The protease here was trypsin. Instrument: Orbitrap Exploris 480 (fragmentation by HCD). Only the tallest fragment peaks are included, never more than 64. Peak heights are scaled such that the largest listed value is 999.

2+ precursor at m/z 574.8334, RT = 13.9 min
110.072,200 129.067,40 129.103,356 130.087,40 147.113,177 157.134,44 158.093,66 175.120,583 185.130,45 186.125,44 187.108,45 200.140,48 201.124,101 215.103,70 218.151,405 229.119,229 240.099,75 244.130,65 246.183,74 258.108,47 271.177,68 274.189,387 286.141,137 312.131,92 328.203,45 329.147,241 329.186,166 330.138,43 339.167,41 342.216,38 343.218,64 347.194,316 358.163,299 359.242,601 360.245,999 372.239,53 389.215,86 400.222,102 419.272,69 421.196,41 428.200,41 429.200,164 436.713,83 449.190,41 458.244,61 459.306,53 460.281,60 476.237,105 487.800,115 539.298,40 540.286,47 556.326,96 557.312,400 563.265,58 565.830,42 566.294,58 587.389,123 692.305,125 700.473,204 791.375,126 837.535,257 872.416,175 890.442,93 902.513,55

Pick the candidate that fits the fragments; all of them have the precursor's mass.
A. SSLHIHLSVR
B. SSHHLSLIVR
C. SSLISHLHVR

B fits best. Number of matched b and y ions: 3 for A, 9 for B and 3 for C.

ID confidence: 0.99
Identified fragments: 110.072 -> immonium H; 158.093 -> y1-NH3; 175.120 -> y1; 274.189 -> y2; 312.131 -> b3; 419.272 -> y7 2+; 421.196 -> a4; 449.190 -> b4; 487.800 -> y8 2+; 565.830 -> p-H2O 2+; 587.389 -> y5; 700.473 -> y6; 837.535 -> y7